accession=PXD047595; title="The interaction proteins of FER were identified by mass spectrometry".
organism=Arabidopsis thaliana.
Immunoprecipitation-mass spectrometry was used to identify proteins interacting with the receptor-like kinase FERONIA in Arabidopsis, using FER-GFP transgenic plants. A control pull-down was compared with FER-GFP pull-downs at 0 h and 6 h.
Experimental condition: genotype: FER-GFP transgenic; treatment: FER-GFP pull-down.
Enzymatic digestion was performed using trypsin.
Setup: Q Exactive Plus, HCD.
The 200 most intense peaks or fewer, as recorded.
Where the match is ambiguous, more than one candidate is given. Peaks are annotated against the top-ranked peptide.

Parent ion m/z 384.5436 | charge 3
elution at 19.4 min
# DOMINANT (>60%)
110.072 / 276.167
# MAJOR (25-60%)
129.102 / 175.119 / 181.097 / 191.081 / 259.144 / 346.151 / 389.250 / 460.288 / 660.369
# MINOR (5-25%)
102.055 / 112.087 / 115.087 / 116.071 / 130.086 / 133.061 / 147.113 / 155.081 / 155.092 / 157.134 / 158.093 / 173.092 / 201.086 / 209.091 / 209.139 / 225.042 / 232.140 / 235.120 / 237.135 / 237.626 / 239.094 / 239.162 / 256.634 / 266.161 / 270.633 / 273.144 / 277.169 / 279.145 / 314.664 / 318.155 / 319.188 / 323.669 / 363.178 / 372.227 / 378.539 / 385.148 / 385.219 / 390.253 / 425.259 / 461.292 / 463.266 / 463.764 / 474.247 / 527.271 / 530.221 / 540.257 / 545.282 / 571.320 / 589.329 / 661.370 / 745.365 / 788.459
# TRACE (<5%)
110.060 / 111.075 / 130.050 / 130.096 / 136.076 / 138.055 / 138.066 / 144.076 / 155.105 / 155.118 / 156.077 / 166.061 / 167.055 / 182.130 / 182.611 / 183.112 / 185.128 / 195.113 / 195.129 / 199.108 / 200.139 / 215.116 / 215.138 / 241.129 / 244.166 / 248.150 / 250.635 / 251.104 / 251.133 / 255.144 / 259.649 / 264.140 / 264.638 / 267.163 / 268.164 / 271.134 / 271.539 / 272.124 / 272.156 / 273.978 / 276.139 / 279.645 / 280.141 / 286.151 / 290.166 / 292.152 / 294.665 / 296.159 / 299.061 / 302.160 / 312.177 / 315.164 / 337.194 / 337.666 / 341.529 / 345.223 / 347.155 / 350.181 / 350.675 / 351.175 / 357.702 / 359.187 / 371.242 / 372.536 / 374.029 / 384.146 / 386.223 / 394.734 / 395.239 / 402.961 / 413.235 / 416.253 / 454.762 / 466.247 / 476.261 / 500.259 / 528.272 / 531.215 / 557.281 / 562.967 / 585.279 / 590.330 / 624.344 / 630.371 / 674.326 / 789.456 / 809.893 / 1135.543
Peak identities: y1 +R at 175.119 | y2 +T at 276.167 | y3 +L at 389.250 | y3^2 at 195.129 | y4 +A at 460.288 | y5 +E at 589.329 | y6 +A at 660.369 | y7 +K at 788.459 | y7^2 at 394.734 | y8^2 +H at 463.266 | y9^3 +P at 341.529 | y1-NH3 at 158.093 | y3-H2O at 371.242 | y3-NH3 at 372.227 | y5-H2O at 571.320 | b2-H2O at 209.091 | b3-H2O at 346.151 | b4-H2O at 474.247 | b4-H2O^2 at 237.626 | b5-H2O at 545.282 | b5-H2O^2 at 273.144 | b6-H2O at 674.326 | b6-H2O^2 at 337.666 | b7-H2O at 745.365 | a1 at 102.055 | a2 at 199.108 | precursor-H2O^3 at 378.539 | AL-CO internal at 157.134 | AE-CO internal at 173.092 | AL internal at 185.128 | KA internal at 200.139 | AE internal at 201.086 | LT internal at 215.138 | PH internal at 235.120 | HK internal at 266.161 | AEA internal at 272.124 | Imm-H at 110.072 | Imm-R-NH3 at 112.087 | Imm-H isotope at 111.075 | HK internal isotope at 267.163 | y2 isotope at 277.169 | b3-H2O isotope at 347.155 | y3 isotope at 390.253 | y7^2 isotope at 395.239 | y4 isotope at 461.292 | y8^2 isotope at 463.764 | y5 isotope at 590.330 | y6 isotope at 661.370 | y7 isotope at 789.456
Proposed sequence: EPHKAEALTR
ID confidence: confident, 99%
Formula: C49H82N16O16
Precursor mass error: -0.4 ppm
Bond coverage: 9 of 9
Neutral mass: 1150.609 Da
Order not shown by the fragments: none